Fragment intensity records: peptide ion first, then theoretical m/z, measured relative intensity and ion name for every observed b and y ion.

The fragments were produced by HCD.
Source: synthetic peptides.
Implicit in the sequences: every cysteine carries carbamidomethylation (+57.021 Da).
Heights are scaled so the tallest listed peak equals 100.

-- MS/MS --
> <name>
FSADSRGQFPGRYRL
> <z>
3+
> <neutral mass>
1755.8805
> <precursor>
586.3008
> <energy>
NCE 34
m/z	Intensity (%)	Ion
132.1019	65	y1
235.1077	88	b2
381.2245	41	y6²⁺
451.2664	24	y3
454.7587	18	y7²⁺
518.7880	12	y8²⁺
547.2987	100	y9²⁺
668.8653	29	y11²⁺
726.3787	18	y12²⁺
761.4417	18	y6
761.8973	29	y13²⁺
805.4133	59	y14²⁺
849.3849	41	b8
996.4534	24	b9

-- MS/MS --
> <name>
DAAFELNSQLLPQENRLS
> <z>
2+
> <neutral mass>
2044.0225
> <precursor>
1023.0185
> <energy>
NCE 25
m/z	Intensity (%)	Ion
187.0713	1	b2
258.1085	5	b3
375.2350	2	y3
405.1768	3	b4
489.2780	5	y4
534.2195	7	b5
618.3206	4	y5
647.3035	5	b6
746.3792	2	y6
761.3464	3	b7
843.4319	100	y7
848.3785	4	b8
956.5160	18	y8
976.4371	4	b9
1069.6000	8	y9
1089.5211	13	b10
1197.6586	3	y10
1202.6052	10	b11
1284.6907	5	y11
1398.7335	4	y12

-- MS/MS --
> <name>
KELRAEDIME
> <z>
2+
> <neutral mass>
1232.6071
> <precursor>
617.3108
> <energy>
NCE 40
m/z	Intensity (%)	Ion
148.0604	32	y1
258.1448	2	b2
279.1009	13	y2
364.2085	2	b6²⁺
421.7220	32	b7²⁺
478.2640	2	b8²⁺
527.3300	4	b4
598.3671	1	b5
727.4097	5	b6
842.4366	100	b7
955.5208	13	b8
976.4768	4	y8
1086.5612	3	b9
1105.5194	2	y9

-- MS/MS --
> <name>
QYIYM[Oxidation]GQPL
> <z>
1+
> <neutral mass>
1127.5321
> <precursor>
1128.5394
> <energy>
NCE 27
m/z	Intensity (%)	Ion
229.1547	46	y2
292.1292	34	b2
405.2133	55	b3
568.2766	30	b4
715.3120	44	b5
724.3334	34	y6
772.3334	71	b6
900.3920	100	b7
997.4448	20	b8

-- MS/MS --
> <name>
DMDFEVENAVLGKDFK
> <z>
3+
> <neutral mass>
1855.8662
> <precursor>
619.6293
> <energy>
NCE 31
m/z	Intensity (%)	Ion
147.1128	34	y1
247.0747	47	b2
294.1812	61	y2
362.1017	56	b3
409.2082	15	y3
496.2822	9	y9²⁺
537.3031	5	y4
560.8035	19	y10²⁺
594.3246	40	y5
610.3377	53	y11²⁺
674.8590	46	y12²⁺
707.4086	48	y6
748.3932	57	y13²⁺
805.9067	100	y14²⁺
877.5142	15	y8
991.5571	23	y9
1120.5997	30	y10
1219.6681	9	y11

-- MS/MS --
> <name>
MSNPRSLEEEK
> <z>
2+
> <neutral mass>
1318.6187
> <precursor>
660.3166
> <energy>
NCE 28
m/z	Intensity (%)	Ion
147.1128	56	y1
219.0798	6	b2
276.1554	72	y2
405.1980	19	y3
494.2589	15	y8²⁺
534.2406	6	y4
551.2804	17	y9²⁺
586.2766	5	b5
594.7964	19	y10²⁺
786.3927	5	b7
915.4353	48	b8
987.5106	28	y8
1044.4779	100	b9
1173.5205	81	b10
1188.5854	6	y10

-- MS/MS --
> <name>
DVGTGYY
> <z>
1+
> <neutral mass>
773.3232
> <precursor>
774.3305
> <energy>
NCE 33
m/z	Intensity (%)	Ion
182.0812	81	y1
215.1026	100	b2
272.1241	89	b3
345.1445	97	y2
373.1718	37	b4
402.1660	18	y3
430.1932	60	b5
503.2137	19	y4
560.2351	9	y5
593.2566	22	b6

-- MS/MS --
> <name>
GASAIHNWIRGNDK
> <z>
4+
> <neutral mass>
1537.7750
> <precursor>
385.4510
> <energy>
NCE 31
m/z	Intensity (%)	Ion
129.0659	29	b2
147.1128	20	y1
262.1397	3	y2
351.6983	1	y6²⁺
376.1827	2	y3
380.5284	39	y9³⁺
418.2230	20	y10³⁺
433.2041	3	y4
441.9021	10	y11³⁺
444.7379	10	y7²⁺
470.9128	17	y12³⁺
501.7594	38	y8²⁺
570.2889	100	y9²⁺
589.3052	10	y5
626.8309	18	y10²⁺
662.3495	2	y11²⁺
702.3893	12	y6
741.3840	2	y13²⁺
888.4686	18	y7
1002.5115	33	y8

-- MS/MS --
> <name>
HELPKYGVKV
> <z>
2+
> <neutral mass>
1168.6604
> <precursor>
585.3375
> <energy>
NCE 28
m/z	Intensity (%)	Ion
246.1812	42	y2
267.1088	97	b2
345.2496	3	y3
380.1928	45	b3
402.2711	7	y4
462.7505	6	b8²⁺
526.7980	100	b9²⁺
565.3344	12	y5
605.3406	4	b5
768.4039	4	b6
790.4822	72	y7
825.4254	12	b7
903.5662	82	y8
924.4938	37	b8
1032.6088	50	y9

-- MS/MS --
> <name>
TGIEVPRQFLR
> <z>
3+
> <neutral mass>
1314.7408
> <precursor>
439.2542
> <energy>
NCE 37
m/z	Intensity (%)	Ion
159.0764	25	b2
175.1190	64	y1
272.1605	4	b3
288.2030	5	y2
360.2192	2	y5²⁺
408.7456	48	y6²⁺
435.2714	6	y3
458.2798	82	y7²⁺
522.8011	100	y8²⁺
563.3300	16	y4
579.3431	41	y9²⁺
607.8538	90	y10²⁺
816.4839	5	y6
1028.5524	5	b9

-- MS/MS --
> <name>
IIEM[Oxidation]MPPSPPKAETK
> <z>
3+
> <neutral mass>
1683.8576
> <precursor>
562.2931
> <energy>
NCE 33
m/z	Intensity (%)	Ion
147.1128	22	y1
227.1754	21	b2
248.1605	15	y2
337.1976	2	y6²⁺
356.2180	4	b3
377.2031	3	y3
385.7240	17	y7²⁺
429.2400	3	y8²⁺
448.2402	6	y4
477.7664	13	y9²⁺
503.2534	6	b4
526.2928	100	y10²⁺
576.3351	2	y5
591.8130	7	y11²⁺
634.2939	5	b5
665.3307	5	y12²⁺
673.3879	15	y6
719.3594	2	b13²⁺
729.8520	10	y13²⁺
770.4407	37	y7
786.3940	7	y14²⁺
857.4727	10	y8
954.5255	27	y9
1051.5782	50	y10
1182.6188	4	y11

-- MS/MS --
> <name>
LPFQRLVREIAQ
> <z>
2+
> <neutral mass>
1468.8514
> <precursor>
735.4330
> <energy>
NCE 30
m/z	Intensity (%)	Ion
147.0764	50	y1
211.1441	11	b2
218.1135	50	y2
358.2125	5	b3
460.2402	5	y4
486.2711	5	b4
492.8011	3	y8²⁺
505.8165	24	b8²⁺
556.8304	13	y9²⁺
570.3378	50	b9²⁺
626.8799	26	b10²⁺
630.3646	13	y10²⁺
642.3722	11	b5
662.3984	100	b11²⁺
678.8909	26	y11²⁺
715.4097	11	y6
755.4563	3	b6
828.4938	18	y7
854.5247	8	b7

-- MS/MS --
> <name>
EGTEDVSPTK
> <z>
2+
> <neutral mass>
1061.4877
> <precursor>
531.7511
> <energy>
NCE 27
m/z	Intensity (%)	Ion
147.1128	11	y1
187.0713	6	b2
248.1605	8	y2
288.1190	4	b3
345.2133	60	y3
388.1953	2	y7²⁺
417.1616	1	b4
432.2453	100	y4
438.7191	13	y8²⁺
467.2298	1	y9²⁺
531.3137	39	y5
631.2570	1	b6
646.3406	71	y6
718.2890	1	b7
775.3832	26	y7
876.4309	11	y8
933.4524	6	y9

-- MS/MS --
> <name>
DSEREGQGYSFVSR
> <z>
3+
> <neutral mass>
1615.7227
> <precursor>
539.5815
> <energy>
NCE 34
m/z	Intensity (%)	Ion
175.1190	16	y1
203.0663	62	b2
254.6475	2	y4²⁺
262.1510	16	y2
361.2194	38	y3
430.1807	4	b8²⁺
488.2100	6	b4
508.2878	42	y4
595.3198	100	y5
617.2526	3	b5
643.3178	6	y11²⁺
674.2740	12	b6
707.8391	15	y12²⁺
751.3552	3	y13²⁺
758.3832	14	y6
802.3326	13	b7
815.4046	28	y7
859.3541	51	b8
1022.4174	5	b9
1109.4495	3	b10
1256.5178	4	b11